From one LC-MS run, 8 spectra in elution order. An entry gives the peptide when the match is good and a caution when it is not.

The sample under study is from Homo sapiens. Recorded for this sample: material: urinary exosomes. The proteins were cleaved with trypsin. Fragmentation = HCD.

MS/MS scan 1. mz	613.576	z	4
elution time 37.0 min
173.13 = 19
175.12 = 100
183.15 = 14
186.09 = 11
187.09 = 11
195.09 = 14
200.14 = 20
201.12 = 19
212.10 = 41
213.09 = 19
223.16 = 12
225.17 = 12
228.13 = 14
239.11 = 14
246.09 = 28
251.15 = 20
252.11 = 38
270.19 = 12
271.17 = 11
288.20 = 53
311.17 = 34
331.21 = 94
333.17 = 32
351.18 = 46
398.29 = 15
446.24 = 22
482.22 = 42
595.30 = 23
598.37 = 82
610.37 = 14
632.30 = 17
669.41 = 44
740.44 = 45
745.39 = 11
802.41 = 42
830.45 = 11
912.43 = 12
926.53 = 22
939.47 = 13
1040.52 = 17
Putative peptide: RIKPDGSSLMNIVTHGIGEN(deam)GVR (0.99)
Bond coverage: 11 of 22
Peak annotations: 175.12 y1 | 228.13 int GIG | 270.19 b2 | 331.21 y3 | 398.29 b3 | 446.24 y4 | 610.37 b5 | 632.30 y6 | 745.39 y7 | 802.41 y8 | 939.47 y9 | 1040.52 y10

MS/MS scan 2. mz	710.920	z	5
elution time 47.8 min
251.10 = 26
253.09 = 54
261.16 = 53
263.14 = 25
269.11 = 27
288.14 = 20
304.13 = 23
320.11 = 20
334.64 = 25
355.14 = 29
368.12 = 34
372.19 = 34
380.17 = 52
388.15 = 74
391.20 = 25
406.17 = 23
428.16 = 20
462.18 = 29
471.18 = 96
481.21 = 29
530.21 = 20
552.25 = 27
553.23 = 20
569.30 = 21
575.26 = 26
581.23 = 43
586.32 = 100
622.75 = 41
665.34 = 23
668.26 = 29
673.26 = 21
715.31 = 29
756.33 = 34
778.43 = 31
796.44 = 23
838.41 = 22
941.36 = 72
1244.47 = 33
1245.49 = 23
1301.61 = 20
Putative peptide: HMHFDGTDYGTLLSQQ(deam)MGMVYALDHDPVENK (0.40) / HMHFDGTDYGTLLSQ(deam)QMGMVYALDHDPVENK (0.40) / HMHFDGTDYGTLLSQQMGMVYALDHDPVENK via the M+1 peak (0.10)
Peak annotations, taking the likeliest candidate: 253.09 int DH | 261.16 y2 | 263.14 int VY | 269.11 b2 | 288.14 int GMV | 320.11 int MGM | 334.64 b5 2+ | 368.12 int DHD | 372.19 y3-H2O | 388.15 b3-H2O | 406.17 b3 | 462.18 b8-H2O 2+ | 471.18 b8 2+ | 481.21 int LDHD | 553.23 b4 | 569.30 y5-NH3 | 581.23 b10 2+ | 586.32 y5 | 622.75 b11-H2O 2+ | 668.26 b5 | 838.41 y7 | 941.36 b8

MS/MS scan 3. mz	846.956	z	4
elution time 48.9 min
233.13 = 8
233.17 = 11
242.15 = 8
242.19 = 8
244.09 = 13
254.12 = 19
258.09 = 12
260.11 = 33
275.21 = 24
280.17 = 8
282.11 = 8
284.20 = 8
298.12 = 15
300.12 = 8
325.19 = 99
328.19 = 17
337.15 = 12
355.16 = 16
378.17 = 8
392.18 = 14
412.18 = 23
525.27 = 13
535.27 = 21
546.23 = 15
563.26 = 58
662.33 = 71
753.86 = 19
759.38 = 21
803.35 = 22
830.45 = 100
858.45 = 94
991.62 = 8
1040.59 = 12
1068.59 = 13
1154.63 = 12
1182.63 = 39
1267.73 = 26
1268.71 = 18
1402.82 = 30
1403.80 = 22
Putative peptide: NRYEVPVPLNIPSMPSSTPEGQLYDVLIKK (0.90)
Bond coverage: 9 of 29
Peak annotations: 242.15 int QL | 242.19 int IK | 275.21 y2 | 325.19 int PLN | 328.19 int DVL | 378.17 int YDV | 392.18 int YEV | 412.18 int PEGQ | 525.27 int PEGQL | 535.27 a4 | 546.23 b4-NH3 | 563.26 b4 | 662.33 b5 | 759.38 b6 | 830.45 y15-H2O 2+ | 858.45 b7 | 991.62 y8 | 1040.59 a9 | 1068.59 b9 | 1154.63 a10 | 1182.63 b10 | 1402.82 y12

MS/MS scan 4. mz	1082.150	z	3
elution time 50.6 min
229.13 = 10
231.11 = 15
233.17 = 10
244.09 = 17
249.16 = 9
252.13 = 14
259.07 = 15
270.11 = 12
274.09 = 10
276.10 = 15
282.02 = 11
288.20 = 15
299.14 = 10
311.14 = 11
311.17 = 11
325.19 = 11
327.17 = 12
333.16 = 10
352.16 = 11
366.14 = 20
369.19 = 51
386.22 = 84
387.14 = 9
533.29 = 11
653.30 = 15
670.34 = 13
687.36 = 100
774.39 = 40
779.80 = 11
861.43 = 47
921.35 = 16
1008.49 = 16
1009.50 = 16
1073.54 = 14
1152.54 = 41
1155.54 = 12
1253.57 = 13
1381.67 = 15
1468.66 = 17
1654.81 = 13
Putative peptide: GFQM(ox)QWFVYGC(cam)GGELSGATGSFSSPGFPNR (0.90)
Bond coverage: 11 of 29
Peak annotations: 244.09 int GGE | 276.10 int QM(ox) | 333.16 b3 | 369.19 y3-NH3 | 386.22 y3 | 533.29 y4 | 670.34 y6-NH3 | 687.36 y6 | 774.39 y7 | 861.43 y8 | 1008.49 y9 | 1009.50 y9 M+1 | 1152.54 y11 | 1253.57 y12 | 1381.67 y14 | 1468.66 y15

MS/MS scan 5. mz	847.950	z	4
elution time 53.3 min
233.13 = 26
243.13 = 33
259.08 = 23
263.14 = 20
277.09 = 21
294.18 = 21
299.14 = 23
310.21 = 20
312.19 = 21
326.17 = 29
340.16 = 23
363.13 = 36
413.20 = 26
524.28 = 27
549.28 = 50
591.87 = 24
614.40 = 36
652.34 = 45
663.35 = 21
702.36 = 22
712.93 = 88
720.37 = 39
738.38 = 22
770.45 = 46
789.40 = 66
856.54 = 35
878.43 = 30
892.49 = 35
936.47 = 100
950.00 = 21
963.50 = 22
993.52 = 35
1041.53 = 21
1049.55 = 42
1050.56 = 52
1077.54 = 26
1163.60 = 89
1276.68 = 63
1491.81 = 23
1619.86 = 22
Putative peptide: PLTGPAGSGPQNLVISDEDDLEAVRLEVVAGLR via the M+1 peak (0.90)
Bond coverage: 12 of 32
Peak annotations: 294.18 b3-H2O | 299.14 int GSGP | 312.19 b3 | 340.16 int PQN | 591.87 y11 2+ | 614.40 y6 | 663.35 b8-H2O | 712.93 y13 2+ | 720.37 b9-H2O | 738.38 b9 | 770.45 y14 2+ | 856.54 y8 | 892.49 y16 2+ | 950.00 y17 2+ | 963.50 b11 | 993.52 y18 2+ | 1041.53 y19-NH3 2+ | 1077.54 b12

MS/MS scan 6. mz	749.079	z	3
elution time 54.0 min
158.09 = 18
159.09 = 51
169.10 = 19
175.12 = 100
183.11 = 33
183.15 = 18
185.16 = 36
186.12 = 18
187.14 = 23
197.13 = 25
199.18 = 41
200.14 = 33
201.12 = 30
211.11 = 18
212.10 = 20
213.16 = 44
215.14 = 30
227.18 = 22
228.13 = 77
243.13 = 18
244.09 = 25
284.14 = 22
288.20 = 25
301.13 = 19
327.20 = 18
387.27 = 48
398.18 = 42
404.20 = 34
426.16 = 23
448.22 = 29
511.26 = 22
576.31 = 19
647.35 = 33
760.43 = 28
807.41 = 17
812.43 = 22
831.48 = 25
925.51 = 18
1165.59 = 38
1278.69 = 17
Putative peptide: MPWNIVLLLGGGYALAKGSER (0.90)
Bond coverage: 8 of 20
Peak annotations: 158.09 y1-NH3 | 159.09 imm. W | 175.12 y1 | 228.13 int LGG | 327.20 int NIV | 448.22 y4 | 511.26 int PWNI | 576.31 y5 | 647.35 y6 | 760.43 y7 | 831.48 y8 | 1165.59 y12 | 1278.69 y13

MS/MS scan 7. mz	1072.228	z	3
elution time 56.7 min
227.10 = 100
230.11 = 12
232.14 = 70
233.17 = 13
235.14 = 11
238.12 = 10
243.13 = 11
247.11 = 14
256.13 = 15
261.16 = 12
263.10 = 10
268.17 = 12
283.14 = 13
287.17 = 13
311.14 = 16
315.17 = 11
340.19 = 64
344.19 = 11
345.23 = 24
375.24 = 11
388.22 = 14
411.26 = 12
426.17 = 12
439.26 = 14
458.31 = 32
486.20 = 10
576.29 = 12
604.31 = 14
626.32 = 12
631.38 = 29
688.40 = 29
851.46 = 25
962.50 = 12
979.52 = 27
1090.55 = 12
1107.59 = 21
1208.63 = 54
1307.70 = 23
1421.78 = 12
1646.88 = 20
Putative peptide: TTGGVLDFYVFLGPTPELVTQQYTELIGR (0.90)
Bond coverage: 10 of 28
Peak annotations: 227.10 int PE | 230.11 int TQ | 232.14 y2 | 233.17 int FL-CO | 238.12 int GPT-H2O | 243.13 int EL | 256.13 int GPT | 261.16 int FL | 263.10 int DF | 268.17 int LGP | 283.14 int FY-CO | 311.14 int FY | 315.17 int TGGV | 340.19 int PEL | 345.23 y3 | 426.17 int DFY | 439.26 int PELV | 458.31 y4 | 626.32 b7-H2O | 688.40 y6 | 851.46 y7 | 962.50 y8-NH3 | 979.52 y8 | 1090.55 y9-NH3 | 1107.59 y9 | 1208.63 y10 | 1307.70 y11 | 1646.88 y14

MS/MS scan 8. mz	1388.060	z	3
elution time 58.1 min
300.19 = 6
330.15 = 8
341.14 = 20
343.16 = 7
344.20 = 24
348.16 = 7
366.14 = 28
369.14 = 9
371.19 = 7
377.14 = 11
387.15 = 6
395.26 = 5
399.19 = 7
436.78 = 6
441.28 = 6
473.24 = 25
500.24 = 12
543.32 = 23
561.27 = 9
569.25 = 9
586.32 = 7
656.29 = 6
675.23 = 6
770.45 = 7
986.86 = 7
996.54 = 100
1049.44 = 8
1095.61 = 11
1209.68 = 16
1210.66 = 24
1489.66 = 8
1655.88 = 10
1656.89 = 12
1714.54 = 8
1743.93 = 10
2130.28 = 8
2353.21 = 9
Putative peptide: TDTSTVSIVLLDINDFVPVFELSPYSVN(deam)VPENLGTLPR (0.35) / TDTSTVSIVLLDINDFVPVFELSPYSVNVPENLGTLPR via the M+1 peak (0.15) / TDTSTVSIVLLDIN(deam)DFVPVFELSPYSVNVPENLGTLPR (0.05) / other (0.45)
Peak annotations, taking the likeliest candidate: 330.15 int SPY-H2O | 341.14 int PEN | 343.16 int DIN | 344.20 int FVP | 348.16 int SPY | 377.14 int NDF | 387.15 b4-H2O | 473.24 int PVFE | 543.32 y5 | 586.32 int PVFEL | 770.45 y7 | 996.54 y9 | 1095.61 y10 | 1210.66 y11 | 1656.89 y15